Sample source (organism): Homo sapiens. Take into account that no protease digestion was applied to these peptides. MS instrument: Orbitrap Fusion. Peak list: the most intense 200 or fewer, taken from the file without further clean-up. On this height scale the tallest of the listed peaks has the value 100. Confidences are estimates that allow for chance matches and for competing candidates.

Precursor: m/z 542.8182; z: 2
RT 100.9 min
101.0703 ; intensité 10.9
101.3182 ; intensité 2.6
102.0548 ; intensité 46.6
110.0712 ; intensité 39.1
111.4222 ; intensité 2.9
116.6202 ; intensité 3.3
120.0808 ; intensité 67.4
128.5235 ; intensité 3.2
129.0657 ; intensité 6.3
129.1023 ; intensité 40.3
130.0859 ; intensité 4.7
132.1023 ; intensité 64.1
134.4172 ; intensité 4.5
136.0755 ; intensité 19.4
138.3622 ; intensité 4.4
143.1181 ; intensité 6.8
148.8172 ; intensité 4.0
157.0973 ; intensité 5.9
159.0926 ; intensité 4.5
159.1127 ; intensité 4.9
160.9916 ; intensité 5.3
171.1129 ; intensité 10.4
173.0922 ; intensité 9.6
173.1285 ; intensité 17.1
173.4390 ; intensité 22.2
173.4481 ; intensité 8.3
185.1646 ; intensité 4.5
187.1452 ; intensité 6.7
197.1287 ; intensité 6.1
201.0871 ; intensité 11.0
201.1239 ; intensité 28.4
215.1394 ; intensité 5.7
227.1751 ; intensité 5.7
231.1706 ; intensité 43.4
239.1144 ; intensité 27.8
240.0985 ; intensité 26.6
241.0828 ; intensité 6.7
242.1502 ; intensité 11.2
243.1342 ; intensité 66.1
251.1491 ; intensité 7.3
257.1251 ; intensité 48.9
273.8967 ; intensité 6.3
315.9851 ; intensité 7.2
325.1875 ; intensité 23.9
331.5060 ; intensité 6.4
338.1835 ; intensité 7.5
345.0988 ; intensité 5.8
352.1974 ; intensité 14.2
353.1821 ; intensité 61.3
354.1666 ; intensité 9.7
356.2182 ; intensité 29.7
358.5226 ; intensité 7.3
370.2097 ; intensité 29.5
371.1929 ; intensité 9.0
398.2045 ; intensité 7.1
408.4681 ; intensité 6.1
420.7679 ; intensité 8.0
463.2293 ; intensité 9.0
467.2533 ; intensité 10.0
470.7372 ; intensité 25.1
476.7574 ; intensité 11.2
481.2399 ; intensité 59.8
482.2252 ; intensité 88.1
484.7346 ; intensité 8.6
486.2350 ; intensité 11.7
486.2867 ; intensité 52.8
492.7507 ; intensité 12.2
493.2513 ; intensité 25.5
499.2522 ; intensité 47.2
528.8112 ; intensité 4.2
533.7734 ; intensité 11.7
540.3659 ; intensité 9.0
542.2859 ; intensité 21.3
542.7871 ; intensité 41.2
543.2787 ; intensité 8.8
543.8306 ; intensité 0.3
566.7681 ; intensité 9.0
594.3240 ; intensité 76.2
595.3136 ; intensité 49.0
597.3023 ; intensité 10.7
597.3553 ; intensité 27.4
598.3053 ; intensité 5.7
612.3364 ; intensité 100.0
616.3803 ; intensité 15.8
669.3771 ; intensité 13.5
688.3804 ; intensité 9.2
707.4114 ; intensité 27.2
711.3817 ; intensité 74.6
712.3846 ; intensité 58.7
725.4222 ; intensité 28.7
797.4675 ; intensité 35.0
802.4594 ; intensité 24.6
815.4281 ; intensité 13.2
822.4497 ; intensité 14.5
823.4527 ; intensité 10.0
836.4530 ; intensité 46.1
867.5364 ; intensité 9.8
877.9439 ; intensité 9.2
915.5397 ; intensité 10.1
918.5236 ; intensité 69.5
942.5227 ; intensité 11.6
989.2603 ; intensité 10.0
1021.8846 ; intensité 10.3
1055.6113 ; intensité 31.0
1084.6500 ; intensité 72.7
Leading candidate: QQIELLEVL (high, 99%)
Calculated monoisotopic mass: 1083.6176 Da; Mass error: +3.9 ppm; Backbone bonds with an ion: 7 of 8; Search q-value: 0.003; Measured neutral mass: 1083.622 Da; Order taken from the database: none
Peak assignments: 612.3364 b5, 482.2252 b4-17, 594.3240 b5-18, 132.1023 y1, 353.1821 b3-17, 481.2399 b4-18, 595.3136 b5-17, 257.1251 b2, 499.2522 b4, 102.0548 E immonium, 836.4530 b7-18, 231.1706 y2, 356.2182 int. IEL, 370.2097 b3, 725.4222 b6, 239.1144 b2-18, 707.4114 b6-18, 240.0985 b2-17, 352.1974 b3-18, 101.0703 a1, 371.1929 int. QIE